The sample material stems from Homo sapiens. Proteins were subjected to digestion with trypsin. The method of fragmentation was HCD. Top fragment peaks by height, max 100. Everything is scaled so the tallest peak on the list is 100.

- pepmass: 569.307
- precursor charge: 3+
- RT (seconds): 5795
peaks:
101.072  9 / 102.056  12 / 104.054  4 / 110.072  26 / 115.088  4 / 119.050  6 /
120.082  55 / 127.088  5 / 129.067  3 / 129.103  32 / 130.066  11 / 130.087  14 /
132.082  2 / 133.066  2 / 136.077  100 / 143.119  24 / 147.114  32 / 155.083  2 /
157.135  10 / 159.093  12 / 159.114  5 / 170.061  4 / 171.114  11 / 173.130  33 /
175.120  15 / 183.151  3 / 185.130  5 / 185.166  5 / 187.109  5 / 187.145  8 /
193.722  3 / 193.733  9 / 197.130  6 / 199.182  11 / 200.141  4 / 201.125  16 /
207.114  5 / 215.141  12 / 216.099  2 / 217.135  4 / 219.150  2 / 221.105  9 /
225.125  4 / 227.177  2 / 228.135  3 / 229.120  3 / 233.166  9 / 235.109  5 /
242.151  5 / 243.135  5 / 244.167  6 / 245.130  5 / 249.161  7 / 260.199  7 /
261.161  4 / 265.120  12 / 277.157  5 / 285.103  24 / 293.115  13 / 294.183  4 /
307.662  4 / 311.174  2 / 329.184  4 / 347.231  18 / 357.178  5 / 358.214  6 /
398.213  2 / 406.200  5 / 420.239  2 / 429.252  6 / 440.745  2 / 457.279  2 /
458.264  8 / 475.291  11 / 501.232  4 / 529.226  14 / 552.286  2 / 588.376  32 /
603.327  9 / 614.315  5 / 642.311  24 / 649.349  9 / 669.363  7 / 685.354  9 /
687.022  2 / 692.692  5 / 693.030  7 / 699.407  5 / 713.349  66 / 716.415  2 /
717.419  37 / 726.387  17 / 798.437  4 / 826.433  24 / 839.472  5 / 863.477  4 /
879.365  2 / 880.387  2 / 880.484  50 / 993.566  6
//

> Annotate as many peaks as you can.
101.072 imm. Q, 102.056 imm. E, 104.054 imm. M, 110.072 imm. H, 120.082 imm. F, 129.103 y1-H2O+, 130.087 y1-NH3+, 136.077 imm. Y, 147.114 y1+, 157.135 int(LA-CO), 173.130 int(SL-CO), 185.130 int(LA), 201.125 int(SL), 215.141 int(EL-CO), 216.099 int(QS), 217.135 int(PF-CO), 221.105 b2-CH4SO+, 225.125 int(EL-H2O), 233.166 int(FL-CO), 242.151 int(LQ), 243.135 int(EL), 245.130 int(PF), 249.161 int(IY-CO), 260.199 y2+, 261.161 int(FL), 265.120 b4++, 277.157 int(IY), 285.103 b2+, 293.115 int(YE), 311.174 int(LQS-H2O), 329.184 int(LQS), 347.231 y3+, 357.178 b6++, 358.214 int(PFL), 406.200 int(IYE), 429.252 int(PFLA), 440.745 y7++, 457.279 y4-H2O+, 458.264 y4-NH3+, 475.291 y4+, 501.232 a4+, 529.226 b4+, 588.376 y5+, 614.315 a5+, 642.311 b5+, 649.349 b6-CH4SO+, 685.354 a6+, 699.407 y6-H2O+, 713.349 b6+, 717.419 y6+, 798.437 a7+, 826.433 b7+, 880.484 y7+, 993.566 y8+

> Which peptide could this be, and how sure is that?
M[Oxidation]HPFLAIYELQSLK - 99%